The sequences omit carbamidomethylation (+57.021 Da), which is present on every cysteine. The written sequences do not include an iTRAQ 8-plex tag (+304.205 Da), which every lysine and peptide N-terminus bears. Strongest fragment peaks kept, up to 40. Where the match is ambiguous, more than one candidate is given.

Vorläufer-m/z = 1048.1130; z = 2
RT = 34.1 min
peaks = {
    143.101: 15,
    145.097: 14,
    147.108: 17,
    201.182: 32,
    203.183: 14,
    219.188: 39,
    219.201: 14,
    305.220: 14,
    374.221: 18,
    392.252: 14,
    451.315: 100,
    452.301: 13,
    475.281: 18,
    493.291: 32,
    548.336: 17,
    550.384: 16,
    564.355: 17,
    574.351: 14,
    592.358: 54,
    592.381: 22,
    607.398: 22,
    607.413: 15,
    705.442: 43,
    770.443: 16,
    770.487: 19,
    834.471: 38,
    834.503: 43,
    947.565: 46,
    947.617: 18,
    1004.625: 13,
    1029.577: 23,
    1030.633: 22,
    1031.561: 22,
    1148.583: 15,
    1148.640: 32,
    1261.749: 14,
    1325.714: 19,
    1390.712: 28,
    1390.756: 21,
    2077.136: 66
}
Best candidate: STVLELTYNYGVK
Conf.: very high
Close rivals: -
Mods: only the fixed ones | Calculated mass: 2094.1822 Da | Intensity explained: 47% | Bonds covered: 10 of 12 | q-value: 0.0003 | Protein match: lactoylglutathione lyase (Ahy_A03g014445, A0A445DY22) | Residues: 285-297 | Protein's organism: Arachis hypogaea | Neutral mass: 2094.211 Da
Assigned peaks: 451.315 y1, 550.384 y2, 607.413 y3, 1148.640 y7, 1390.756 y9, 392.252 b1, 493.291 b2, 592.358 b3, 705.442 b4, 834.503 b5, 947.565 b6, 1325.714 b9, 475.281 b2-18, 574.351 b3-18, 564.355 a3

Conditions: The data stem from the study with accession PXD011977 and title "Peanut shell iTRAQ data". Sample from Arachis hypogaea. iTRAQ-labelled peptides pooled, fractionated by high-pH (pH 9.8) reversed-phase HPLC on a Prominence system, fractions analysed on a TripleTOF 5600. Sample conditions: run type: fraction series; material: shell; extract: high-pH reversed-phase peptide fraction; itraq channels: mixed treatment conditions. The peptides result from digestion with trypsin. Recorded on TripleTOF 5600.